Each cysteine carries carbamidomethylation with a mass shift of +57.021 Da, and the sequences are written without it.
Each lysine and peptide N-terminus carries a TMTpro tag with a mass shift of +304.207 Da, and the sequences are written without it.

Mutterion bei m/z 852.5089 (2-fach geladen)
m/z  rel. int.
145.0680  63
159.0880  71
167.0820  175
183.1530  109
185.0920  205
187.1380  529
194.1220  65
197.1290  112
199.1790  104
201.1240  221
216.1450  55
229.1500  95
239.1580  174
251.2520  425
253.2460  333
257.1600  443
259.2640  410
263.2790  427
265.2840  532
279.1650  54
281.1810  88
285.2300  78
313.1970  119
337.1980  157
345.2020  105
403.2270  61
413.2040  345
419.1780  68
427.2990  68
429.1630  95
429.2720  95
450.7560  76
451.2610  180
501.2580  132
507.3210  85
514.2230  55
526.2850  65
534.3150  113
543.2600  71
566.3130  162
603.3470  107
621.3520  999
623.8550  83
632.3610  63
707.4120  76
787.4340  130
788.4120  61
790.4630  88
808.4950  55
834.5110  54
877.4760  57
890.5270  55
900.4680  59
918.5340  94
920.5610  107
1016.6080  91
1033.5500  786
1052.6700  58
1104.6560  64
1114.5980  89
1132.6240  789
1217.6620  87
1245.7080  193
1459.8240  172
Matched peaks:
b3 534.3150
b4 621.3520
b7 918.5340
b8 1033.5500
b9 1132.6240
b10 1245.7080
b12 1459.8240
b4-H2O 603.3470
b6-H2O 787.4340
b9-H2O 1114.5980
a7 890.5270
PSLD internal 413.2040
Best hit: ASASPSLDVLITLL
Estimated probability: 99%
Chemical formula: C71[13C]7H135N15[15N]2O24
Monoisotopic mass: 1703.0041 Da
Matched intensity: 34%
Backbone bonds with an ion: 7 of 13
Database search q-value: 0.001
Observed mass: 1703.003 Da
Termini: one end was not made by the enzyme

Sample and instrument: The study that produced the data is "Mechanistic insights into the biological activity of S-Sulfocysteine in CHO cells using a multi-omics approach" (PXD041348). The sample comes from Cricetulus griseus. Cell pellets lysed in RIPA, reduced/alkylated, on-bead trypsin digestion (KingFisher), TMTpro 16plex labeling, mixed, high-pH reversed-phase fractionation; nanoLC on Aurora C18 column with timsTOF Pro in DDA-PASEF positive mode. Conditions of this sample: run type: fraction series; strain: CHO-K1 GS; material: cells; extract: tryptic peptides, high pH reversed-phase fraction; fraction: fraction 3. The proteins underwent trypsin digestion. These spectra were measured on timsTOF Pro.